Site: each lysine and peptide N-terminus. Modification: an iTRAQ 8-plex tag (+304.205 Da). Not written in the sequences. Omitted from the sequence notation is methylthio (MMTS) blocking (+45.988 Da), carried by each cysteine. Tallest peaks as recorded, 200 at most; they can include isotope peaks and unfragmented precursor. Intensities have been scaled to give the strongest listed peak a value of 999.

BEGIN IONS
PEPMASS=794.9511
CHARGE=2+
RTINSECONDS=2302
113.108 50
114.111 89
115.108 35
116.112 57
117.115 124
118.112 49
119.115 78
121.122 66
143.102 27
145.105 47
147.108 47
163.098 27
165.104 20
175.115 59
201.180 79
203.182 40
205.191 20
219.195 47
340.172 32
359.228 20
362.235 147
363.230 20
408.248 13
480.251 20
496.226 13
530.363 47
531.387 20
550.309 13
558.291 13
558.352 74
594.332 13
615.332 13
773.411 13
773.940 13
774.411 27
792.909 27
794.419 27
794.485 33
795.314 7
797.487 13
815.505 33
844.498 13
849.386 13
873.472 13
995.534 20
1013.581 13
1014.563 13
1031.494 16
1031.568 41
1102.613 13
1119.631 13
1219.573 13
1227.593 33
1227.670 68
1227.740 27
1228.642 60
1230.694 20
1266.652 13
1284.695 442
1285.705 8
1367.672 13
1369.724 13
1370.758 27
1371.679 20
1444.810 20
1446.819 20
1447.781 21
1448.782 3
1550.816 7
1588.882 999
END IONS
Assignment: GPVGTVSEAQLAR (99%)
Bond coverage: 6 of 12
Protein match: Myoferlin (MYOF, Q9NZM1)
Taxon: Homo sapiens
Identified fragments: 113.108 is reporter, 114.111 is reporter, 115.108 is reporter, 116.112 is reporter, 117.115 is reporter, 118.112 is reporter, 119.115 is reporter, 121.122 is reporter, 362.235 is b1, 530.363 is a3, 558.352 is b3, 774.411 is y7, 797.487 is b6-H2O, 815.505 is b6, 873.472 is y8, 1031.568 is b8, 1102.613 is b9, 1227.670 is y12

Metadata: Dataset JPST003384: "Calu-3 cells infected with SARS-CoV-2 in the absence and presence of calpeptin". Sample origin: Homo sapiens. Experimental condition: strain: Calu-3; material: cells. Protein digestion was performed with trypsin. Spectra were acquired on TripleTOF 5600.